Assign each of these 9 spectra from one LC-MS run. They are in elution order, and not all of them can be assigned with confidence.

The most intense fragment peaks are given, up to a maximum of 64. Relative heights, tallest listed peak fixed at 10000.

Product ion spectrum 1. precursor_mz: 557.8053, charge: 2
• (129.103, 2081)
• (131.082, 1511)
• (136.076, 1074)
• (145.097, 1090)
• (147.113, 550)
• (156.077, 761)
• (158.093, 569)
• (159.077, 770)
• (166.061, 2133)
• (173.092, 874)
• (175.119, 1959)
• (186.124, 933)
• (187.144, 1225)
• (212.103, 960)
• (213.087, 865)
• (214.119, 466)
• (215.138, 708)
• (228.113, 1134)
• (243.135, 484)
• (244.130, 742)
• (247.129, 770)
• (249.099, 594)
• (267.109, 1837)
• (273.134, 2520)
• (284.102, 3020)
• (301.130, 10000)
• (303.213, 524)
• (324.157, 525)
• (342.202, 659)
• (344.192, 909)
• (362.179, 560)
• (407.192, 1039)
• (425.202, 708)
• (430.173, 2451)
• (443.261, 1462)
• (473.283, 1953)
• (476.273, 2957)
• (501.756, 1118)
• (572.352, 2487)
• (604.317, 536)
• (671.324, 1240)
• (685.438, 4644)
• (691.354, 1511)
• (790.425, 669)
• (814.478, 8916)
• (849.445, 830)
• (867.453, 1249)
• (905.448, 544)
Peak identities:
mz,ion
136.076,imm Y
158.093,y1-NH3
175.119,y1
215.138,int. EL-CO
243.135,int. EL
249.099,int. HE-H2O
267.109,int. HE
273.134,a2
301.130,b2
342.202,int. ELV
430.173,b3
473.283,y4
476.273,y8^2
572.352,y5
685.438,y6
814.478,y7
Hits:
1) YHELVVQAR | 99%
Modifications: none
Matched intensity: 57%
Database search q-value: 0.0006
Organism: Mus musculus
Residues whose order the peaks leave open: V6-A8

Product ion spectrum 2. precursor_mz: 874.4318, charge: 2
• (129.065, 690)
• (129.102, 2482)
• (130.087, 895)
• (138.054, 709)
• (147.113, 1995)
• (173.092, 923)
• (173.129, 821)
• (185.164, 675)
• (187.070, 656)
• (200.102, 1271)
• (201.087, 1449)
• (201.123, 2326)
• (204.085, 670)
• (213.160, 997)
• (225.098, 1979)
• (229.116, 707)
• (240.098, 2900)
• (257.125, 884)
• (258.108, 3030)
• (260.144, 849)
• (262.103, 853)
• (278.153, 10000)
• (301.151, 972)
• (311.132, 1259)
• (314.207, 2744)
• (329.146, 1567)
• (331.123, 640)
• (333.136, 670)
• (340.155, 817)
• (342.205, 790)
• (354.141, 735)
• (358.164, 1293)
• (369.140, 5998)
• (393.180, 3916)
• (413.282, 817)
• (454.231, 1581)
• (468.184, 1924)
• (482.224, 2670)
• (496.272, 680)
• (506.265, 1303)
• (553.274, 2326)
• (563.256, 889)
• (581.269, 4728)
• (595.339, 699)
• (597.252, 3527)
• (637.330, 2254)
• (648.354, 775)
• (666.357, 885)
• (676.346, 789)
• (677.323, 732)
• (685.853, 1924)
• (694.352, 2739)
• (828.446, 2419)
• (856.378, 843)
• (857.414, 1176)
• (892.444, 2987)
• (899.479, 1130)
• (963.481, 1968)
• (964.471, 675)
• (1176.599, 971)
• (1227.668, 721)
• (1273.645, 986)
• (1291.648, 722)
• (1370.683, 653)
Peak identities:
mz,ion
129.102,y1-H2O
130.087,y1-NH3
147.113,y1
173.092,a2
201.087,b2
240.098,b3-H2O
257.125,int. GAQ
258.108,b3
301.151,a4
311.132,b4-H2O
329.146,b4
637.330,y13-H2O^2
648.354,y6
828.446,y8-CH4SO
892.444,y8
899.479,y9-CH4SO
963.481,y9
1273.645,y13-H2O
1291.648,y13
Hits:
1) AEGAQGGTIAPM(+15.99)TGTIEK | 90%
Modifications: oxidation on M12
Matched intensity: 30%
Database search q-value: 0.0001
Organism: Mus musculus
Residues whose order the peaks leave open: A1-E2, G6-I9, P11-M12, T13-E17

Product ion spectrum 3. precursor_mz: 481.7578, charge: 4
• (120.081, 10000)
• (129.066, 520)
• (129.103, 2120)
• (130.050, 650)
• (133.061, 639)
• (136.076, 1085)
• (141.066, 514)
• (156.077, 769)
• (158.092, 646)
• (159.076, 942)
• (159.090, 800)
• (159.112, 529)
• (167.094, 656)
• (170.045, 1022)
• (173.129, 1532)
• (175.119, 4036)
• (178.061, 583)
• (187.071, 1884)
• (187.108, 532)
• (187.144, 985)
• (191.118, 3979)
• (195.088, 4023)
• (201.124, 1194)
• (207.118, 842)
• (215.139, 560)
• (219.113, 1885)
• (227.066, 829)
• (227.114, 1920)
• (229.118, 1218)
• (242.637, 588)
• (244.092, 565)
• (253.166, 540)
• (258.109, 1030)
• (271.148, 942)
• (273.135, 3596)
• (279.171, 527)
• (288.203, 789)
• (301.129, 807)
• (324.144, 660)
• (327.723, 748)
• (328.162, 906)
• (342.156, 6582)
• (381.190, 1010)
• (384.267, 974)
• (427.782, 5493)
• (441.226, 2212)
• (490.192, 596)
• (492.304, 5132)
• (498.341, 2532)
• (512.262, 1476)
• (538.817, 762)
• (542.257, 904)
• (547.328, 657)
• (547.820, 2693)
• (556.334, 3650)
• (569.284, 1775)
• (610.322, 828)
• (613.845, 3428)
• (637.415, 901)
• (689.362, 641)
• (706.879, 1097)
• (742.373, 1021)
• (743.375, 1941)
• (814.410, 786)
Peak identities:
mz,ion
120.081,imm F
129.066,int. AG
158.092,y1-NH3
159.076,int. GE-CO
167.094,a2
173.129,int. SI-CO
175.119,y1
187.071,int. GE
195.088,b2
201.124,int. SI
244.092,int. DQ
258.109,int. QE
288.203,y2
324.144,b3-H2O
327.723,y5^2
342.156,b3
384.267,y6^2
427.782,y7^2
441.226,b4
492.304,y8^2
498.341,y4
512.262,b5
547.328,y9-H2O^2
547.820,y9-NH3^2
556.334,y9^2
569.284,b6
613.845,y10^2
637.415,y5-NH3
706.879,y12^2
Hits:
1) GHFVAGEDQESIRPLIR | 99%
Modifications: none
Matched intensity: 64%
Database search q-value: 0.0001
Organism: Mus musculus
Residues whose order the peaks leave open: G1-H2, P14-L15

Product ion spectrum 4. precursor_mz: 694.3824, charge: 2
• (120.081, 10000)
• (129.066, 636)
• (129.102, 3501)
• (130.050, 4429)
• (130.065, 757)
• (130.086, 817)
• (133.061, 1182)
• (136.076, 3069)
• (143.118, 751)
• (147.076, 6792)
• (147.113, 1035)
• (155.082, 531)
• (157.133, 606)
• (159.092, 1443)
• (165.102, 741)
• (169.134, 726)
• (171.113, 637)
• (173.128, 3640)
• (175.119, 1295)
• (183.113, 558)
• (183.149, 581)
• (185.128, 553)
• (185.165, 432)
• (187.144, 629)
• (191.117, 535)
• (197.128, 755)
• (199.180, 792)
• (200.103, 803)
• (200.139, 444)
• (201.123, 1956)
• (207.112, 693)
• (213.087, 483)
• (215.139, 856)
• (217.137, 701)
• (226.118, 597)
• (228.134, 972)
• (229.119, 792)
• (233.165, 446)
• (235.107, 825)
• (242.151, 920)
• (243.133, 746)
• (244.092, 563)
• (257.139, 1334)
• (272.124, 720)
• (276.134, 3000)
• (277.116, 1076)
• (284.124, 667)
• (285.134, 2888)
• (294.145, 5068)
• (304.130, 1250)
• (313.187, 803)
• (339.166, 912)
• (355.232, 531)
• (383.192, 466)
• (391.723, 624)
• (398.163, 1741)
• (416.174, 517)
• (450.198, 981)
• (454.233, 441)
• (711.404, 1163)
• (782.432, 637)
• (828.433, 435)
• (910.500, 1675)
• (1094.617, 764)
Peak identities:
mz,ion
120.081,imm F
129.066,y1-H2O
130.050,y1-NH3
147.076,y1
242.151,int. AVA
276.134,y2-H2O
277.116,y2-NH3
284.124,int. PDA
294.145,y2
313.187,int. AQL
383.192,int. PDAV
391.723,b8^2
454.233,int. PDAVA
711.404,b7
782.432,b8
910.500,b9
1094.617,b11
Hits:
1) KLSPDAVAQLAFQ | 80%

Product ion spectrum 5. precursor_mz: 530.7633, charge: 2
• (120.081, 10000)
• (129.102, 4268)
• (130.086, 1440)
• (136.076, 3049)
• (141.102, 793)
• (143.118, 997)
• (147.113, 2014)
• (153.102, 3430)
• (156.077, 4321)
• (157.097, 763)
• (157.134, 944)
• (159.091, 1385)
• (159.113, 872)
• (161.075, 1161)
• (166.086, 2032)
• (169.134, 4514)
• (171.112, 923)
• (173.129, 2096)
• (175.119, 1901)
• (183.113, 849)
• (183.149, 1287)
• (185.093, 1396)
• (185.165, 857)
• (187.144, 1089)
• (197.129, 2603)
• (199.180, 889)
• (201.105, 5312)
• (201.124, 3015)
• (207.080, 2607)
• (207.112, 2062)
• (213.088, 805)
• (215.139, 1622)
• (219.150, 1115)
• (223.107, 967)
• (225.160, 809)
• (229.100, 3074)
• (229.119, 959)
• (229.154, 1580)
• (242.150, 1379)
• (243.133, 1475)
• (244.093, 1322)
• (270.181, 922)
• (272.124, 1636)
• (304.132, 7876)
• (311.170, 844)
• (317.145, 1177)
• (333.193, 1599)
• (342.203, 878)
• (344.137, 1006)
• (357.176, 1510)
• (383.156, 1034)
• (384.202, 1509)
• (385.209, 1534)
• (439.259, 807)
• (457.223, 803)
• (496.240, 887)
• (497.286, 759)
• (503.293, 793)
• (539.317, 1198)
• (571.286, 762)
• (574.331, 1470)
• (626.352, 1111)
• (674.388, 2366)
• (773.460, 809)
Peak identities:
mz,ion
207.080,y2
242.150,b2
304.132,y3
357.176,b3
496.240,b5-NH3
626.352,b6
Hits:
1) IQDVGLMPMG | 75%

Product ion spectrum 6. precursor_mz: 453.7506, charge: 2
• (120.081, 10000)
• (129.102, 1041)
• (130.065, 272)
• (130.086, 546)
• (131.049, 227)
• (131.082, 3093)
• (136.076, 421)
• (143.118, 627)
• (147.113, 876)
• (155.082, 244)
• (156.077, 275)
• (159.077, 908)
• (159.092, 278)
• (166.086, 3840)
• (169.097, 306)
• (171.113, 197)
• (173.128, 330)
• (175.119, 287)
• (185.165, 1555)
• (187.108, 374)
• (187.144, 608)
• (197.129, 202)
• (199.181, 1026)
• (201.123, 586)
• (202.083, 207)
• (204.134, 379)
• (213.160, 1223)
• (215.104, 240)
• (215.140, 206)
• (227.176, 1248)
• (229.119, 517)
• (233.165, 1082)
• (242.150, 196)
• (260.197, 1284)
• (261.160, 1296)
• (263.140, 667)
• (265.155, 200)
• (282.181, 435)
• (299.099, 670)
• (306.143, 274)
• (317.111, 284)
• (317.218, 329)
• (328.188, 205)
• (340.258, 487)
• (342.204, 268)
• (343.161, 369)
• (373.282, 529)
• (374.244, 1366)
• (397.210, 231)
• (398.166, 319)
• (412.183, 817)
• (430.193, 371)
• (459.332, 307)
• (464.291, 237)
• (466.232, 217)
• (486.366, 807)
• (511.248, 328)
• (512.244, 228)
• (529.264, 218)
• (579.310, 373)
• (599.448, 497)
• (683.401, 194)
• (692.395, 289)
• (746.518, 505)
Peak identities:
mz,ion
120.081,imm F
166.086,y1
185.165,a2
213.160,b2
265.155,y2
299.099,int. DNS-H2O
317.111,int. DNS
328.188,int. VLD
343.161,int. LDN
430.193,int. LDNS
466.232,y4
Hits:
1) IVLDNSVF | 50%

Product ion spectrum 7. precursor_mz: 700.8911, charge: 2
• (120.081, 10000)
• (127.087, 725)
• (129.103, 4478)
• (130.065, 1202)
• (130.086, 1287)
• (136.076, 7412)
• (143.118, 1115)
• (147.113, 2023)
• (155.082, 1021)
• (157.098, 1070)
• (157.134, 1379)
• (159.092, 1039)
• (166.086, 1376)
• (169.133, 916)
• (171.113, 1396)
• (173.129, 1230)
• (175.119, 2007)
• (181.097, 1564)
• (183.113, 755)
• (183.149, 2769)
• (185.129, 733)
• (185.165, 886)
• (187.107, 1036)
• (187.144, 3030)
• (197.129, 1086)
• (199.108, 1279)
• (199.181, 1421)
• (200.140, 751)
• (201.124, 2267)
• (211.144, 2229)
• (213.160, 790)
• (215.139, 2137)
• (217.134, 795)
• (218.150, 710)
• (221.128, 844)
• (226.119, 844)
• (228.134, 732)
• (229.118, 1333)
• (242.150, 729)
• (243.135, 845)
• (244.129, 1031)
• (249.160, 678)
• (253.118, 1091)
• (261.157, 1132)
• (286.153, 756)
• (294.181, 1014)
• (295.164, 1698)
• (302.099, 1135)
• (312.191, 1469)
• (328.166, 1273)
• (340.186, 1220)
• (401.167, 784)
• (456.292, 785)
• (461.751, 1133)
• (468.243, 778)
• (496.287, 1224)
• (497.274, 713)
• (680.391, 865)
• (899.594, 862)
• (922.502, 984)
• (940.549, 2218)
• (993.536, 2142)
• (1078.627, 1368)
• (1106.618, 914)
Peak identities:
mz,ion
136.076,imm Y
286.153,b2
295.164,y2
461.751,b8^2
496.287,b4
497.274,b9^2
922.502,b8
993.536,b9
1078.627,a10
1106.618,b10
Hits:
1) REPIPSLEAIYL | 50%

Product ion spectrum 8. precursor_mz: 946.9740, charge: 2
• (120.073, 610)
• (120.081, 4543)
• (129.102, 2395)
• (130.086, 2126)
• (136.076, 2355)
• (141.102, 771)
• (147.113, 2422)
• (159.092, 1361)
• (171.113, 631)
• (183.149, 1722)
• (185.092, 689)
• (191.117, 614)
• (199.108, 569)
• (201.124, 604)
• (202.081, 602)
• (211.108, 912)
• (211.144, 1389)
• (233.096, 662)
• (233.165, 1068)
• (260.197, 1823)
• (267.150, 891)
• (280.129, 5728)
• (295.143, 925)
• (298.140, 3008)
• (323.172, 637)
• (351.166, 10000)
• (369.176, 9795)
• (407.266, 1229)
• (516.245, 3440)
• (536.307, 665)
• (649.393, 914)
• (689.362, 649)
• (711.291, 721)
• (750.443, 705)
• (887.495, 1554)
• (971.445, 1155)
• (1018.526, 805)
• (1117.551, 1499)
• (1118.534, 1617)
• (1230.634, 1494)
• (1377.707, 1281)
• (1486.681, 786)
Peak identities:
mz,ion
120.081,imm F
129.102,y1-H2O
130.086,y1-NH3
147.113,y1
211.108,b2
260.197,y2
267.150,int. FF-CO
280.129,b3-H2O
295.143,int. FF
298.140,b3
351.166,b4-H2O
369.176,b4
407.266,y3
516.245,b5
536.307,y4
649.393,y5
689.362,y11^2
750.443,y6
887.495,y7
1117.551,y9
1230.634,y10
1377.707,y11
1486.681,b13
Hits:
1) IN(-17.03)SAFFLDDHTLEFLK | 75%

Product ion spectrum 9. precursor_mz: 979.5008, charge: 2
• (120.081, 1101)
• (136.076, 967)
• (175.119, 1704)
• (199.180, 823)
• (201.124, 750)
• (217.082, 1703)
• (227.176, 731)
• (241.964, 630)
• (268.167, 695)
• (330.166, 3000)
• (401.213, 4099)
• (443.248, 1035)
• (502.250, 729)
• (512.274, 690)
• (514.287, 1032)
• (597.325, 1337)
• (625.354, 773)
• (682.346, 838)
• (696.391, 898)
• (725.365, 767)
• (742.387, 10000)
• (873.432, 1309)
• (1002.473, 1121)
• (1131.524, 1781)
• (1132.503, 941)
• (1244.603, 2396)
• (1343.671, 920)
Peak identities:
mz,ion
120.081,imm F
175.119,y1
199.180,int. IL-CO
201.124,int. TV
217.082,b2
227.176,int. IL
330.166,b3
401.213,y3
443.248,b4
514.287,b5
597.325,b6-H2O
696.391,b7-H2O
725.365,y6-NH3
742.387,y6
873.432,y7
1002.473,y8
1131.524,y9
1244.603,y10
1343.671,y11
Hits:
1) TDILATVLEEMPPFPER | 99%
Modifications: none
Matched intensity: 85%
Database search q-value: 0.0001
Organism: Mus musculus
Residues whose order the peaks leave open: T1-D2, P12-F14, P15-E16

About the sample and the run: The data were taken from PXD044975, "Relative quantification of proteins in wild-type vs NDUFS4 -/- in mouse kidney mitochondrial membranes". Biological source: Mus musculus. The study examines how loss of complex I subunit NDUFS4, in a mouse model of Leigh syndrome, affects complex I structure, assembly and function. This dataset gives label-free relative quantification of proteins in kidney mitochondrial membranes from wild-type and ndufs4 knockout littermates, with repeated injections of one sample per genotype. Digested with trypsin. Fragment spectra were generated by HCD and measured on Q Exactive HF.